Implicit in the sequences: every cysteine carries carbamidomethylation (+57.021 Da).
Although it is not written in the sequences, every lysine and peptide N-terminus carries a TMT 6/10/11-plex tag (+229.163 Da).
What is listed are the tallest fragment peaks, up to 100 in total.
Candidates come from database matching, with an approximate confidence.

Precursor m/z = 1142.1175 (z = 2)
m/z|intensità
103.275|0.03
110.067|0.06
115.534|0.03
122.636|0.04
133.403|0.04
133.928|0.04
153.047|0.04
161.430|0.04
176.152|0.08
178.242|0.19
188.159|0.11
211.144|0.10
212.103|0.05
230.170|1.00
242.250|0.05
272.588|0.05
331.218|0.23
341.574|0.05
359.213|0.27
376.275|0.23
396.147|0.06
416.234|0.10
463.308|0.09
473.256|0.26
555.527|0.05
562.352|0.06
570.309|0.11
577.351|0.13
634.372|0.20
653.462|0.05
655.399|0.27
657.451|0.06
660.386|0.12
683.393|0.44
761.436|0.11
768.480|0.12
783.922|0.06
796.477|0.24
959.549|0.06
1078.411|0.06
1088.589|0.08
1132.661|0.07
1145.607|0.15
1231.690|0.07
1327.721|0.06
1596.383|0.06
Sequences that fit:
1. EGGPLLYEGISLTM[Oxidation]NSK	99%
Molecular formula: C95[13C]8H169N21[15N]2O32S; Explained intensity: 72%; Bond coverage: 12 of 16; Residues the ladder does not order: I10-M14
Fragment assignments:
tag ion	230.170
b5	683.393
a5	655.399
b1	359.213
b3	473.256
b6	796.477
a1	331.218
y1	376.275
b9	1145.607
y3	577.351
a6	768.480
y4-CH4SO	660.386
y5-CH4SO	761.436
b4	570.309
internal-PL	211.144
b2	416.234
y2	463.308
b8	1088.589
b7	959.549
b11-H2O	1327.721
internal-GGP	212.103

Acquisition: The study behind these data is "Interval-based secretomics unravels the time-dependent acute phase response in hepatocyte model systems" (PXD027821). The sample is from Homo sapiens. Experimental condition: material: secretome (cell culture supernatant). The proteins were cleaved with trypsin. Spectra from Q Exactive.